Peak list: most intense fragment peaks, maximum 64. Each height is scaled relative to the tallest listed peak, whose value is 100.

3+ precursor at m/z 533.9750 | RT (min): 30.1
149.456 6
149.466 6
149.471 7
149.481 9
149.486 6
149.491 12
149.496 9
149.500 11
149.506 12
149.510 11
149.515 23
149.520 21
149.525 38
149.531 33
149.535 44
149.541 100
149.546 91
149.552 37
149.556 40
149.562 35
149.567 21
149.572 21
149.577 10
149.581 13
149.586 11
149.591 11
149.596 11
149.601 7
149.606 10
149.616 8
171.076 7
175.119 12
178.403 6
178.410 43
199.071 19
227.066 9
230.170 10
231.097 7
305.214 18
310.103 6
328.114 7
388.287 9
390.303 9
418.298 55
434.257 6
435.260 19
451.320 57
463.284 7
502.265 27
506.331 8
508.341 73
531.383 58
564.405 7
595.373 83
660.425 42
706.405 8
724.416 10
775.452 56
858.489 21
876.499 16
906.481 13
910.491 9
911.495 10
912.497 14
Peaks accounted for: whole tag (305.21) | a1 (390.30) | b1 (418.30) | y1 (451.32) | y2 (508.34) | b2 (531.38) | y3 (595.37) | b3 (660.43) | y4-H2O (706.41) | y4 (724.42) | b4 (775.45) | b5-H2O (858.49) | b5 (876.50)
Peptide call: (+304.21)-LLEDTESGK(+304.21) - 99%
Formula: C57[13C]14H120N12[15N]4O24; Calculated monoisotopic mass: 1598.9012 Da; Precursor error: +1.2 ppm; Backbone bonds with an ion: 8 of 8; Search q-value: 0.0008; Taxon: Homo sapiens; Measured neutral mass: 1598.903 Da

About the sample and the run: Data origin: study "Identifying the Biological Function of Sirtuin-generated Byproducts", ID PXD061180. Sample origin: Homo sapiens. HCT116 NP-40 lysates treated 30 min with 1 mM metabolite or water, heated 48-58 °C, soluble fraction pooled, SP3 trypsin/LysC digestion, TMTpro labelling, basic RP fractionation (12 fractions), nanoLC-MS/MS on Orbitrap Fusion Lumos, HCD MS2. Experimental condition: strain: HCT116; material: cell lysate; extract: soluble fraction after 48-58 °C heat gradient; multiplexed treatments: water control, O-acetyl-ADP-ribose, ADP-ribose, nicotinamide, NAD, AMP (1 mM each). Digestion enzyme: trypsin. Measured on Orbitrap Fusion Lumos (HCD).